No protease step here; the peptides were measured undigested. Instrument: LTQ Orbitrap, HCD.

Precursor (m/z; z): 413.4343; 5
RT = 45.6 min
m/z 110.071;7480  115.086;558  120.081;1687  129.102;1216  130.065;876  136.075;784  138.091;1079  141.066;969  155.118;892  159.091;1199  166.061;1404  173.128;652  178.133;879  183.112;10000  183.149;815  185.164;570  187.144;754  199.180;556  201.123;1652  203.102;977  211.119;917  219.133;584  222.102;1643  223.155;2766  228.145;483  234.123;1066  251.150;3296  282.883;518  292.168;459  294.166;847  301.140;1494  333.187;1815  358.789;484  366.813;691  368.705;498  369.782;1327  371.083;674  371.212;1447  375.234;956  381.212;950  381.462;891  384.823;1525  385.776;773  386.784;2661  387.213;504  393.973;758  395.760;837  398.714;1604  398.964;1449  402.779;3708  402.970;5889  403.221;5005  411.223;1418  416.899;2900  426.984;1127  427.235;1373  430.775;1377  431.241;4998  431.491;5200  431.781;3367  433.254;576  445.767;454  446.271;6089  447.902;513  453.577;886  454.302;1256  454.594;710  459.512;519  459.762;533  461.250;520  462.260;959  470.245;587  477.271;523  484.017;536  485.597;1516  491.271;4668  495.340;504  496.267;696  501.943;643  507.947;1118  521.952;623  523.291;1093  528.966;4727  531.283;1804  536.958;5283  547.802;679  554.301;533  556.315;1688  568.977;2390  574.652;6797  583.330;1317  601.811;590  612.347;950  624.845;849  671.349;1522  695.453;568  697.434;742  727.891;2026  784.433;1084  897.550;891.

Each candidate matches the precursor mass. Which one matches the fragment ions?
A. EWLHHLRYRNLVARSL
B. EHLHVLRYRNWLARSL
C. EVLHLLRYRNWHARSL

C
Matched b and y fragment ions: 3 for A, 3 for B and 11 for C.

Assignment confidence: secure, 99%
Ions assigned:
y2	219.133
y3	375.234
y4	446.271
y5	583.330
y5^2	292.168
y9^2	601.811
y10^3	453.577
y11^3	491.271
y12^3	528.966
y13^3	574.652
y14^3	612.347
y10-NH3^2	671.349
y11-NH3^2	727.891
y12-NH3^2	784.433
b4-H2O	461.250
a2	201.123
internal-LRY	433.254
imm. H	110.071
imm. Y	136.075
imm. W	159.091